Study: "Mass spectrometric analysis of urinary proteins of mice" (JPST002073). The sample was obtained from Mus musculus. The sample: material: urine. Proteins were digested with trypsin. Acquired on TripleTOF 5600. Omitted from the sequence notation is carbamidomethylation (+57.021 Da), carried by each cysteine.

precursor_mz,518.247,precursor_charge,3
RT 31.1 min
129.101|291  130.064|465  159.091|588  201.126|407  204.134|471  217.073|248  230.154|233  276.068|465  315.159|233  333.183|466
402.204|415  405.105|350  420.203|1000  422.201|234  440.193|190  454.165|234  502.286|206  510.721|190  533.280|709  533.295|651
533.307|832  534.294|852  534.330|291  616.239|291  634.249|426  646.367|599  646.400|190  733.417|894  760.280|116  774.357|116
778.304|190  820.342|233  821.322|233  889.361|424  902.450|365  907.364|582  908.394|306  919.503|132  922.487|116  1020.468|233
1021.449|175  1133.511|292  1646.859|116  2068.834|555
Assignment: TKCDEWSIISEGK (99%)
Mods: only the fixed ones
Calculated mass: 1551.7239 Da
Matched intensity: 55%
Precursor neutral mass: 1551.719 Da
Residues whose order the peaks leave open: T1-K2, C3-E5, G12-K13
Peaks accounted for: 204.134 (y2+); 333.183 (y3+); 420.203 (y4+); 533.295 (y5+); 646.367 (y6+); 733.417 (y7+); 919.503 (y8+); 230.154 (b2+); 634.249 (b5+); 820.342 (b6+); 907.364 (b7+); 510.721 (b8++); 1133.511 (b9+); 402.204 (y4-H2O+); 902.450 (y8-NH3+); 616.239 (b5-H2O+); 889.361 (b7-H2O+); 201.126 (internal SI); 276.068 (internal CD); 159.091 (imm(W))